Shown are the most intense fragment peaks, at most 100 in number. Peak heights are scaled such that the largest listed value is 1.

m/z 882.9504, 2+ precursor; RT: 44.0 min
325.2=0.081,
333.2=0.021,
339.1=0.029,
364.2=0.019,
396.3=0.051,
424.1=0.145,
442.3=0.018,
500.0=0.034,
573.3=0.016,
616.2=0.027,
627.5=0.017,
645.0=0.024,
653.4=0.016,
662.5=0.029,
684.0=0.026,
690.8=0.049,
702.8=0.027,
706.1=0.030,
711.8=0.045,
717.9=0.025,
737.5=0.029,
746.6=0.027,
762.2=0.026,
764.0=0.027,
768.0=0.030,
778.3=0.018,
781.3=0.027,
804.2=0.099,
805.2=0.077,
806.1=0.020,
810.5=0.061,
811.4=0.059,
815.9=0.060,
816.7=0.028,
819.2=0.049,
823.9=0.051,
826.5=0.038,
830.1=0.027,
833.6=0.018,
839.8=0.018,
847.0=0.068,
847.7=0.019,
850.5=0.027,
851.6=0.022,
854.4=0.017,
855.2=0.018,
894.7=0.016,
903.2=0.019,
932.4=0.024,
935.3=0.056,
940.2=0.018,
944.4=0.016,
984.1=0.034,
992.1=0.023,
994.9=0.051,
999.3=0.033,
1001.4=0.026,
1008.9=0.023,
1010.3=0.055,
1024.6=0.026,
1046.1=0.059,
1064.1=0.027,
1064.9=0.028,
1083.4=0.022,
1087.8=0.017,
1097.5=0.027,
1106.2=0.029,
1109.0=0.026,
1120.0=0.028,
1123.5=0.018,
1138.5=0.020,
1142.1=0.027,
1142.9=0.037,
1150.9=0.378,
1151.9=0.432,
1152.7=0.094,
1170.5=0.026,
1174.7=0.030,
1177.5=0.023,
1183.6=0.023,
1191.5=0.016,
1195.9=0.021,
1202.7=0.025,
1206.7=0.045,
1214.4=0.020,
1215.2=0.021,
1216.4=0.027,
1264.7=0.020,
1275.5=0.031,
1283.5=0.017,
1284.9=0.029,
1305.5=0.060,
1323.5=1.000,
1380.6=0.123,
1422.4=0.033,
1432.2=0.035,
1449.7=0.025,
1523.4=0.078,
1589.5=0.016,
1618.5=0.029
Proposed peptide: (+57.02)-ALTVPELTQQM(+15.99)FDAK (moderate, 70%)
Peaks accounted for: 325.2 [b3-H2O+]; 424.1 [b4-H2O+]; 781.3 [b7+]; 984.1 [y8+]; 1010.3 [b9+]; 1138.5 [b10+]; 1305.5 [y11-H2O+]; 1323.5 [y11+]

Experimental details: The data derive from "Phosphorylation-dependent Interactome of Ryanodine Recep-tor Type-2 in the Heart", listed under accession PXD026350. The sample was sourced from Mus musculus. Sample details: material: heart ventricle lysate. enzyme=trypsin. MS instrument: LTQ Orbitrap Discovery | fragmentation: CID. Fragment tolerance: 0.5 m/z.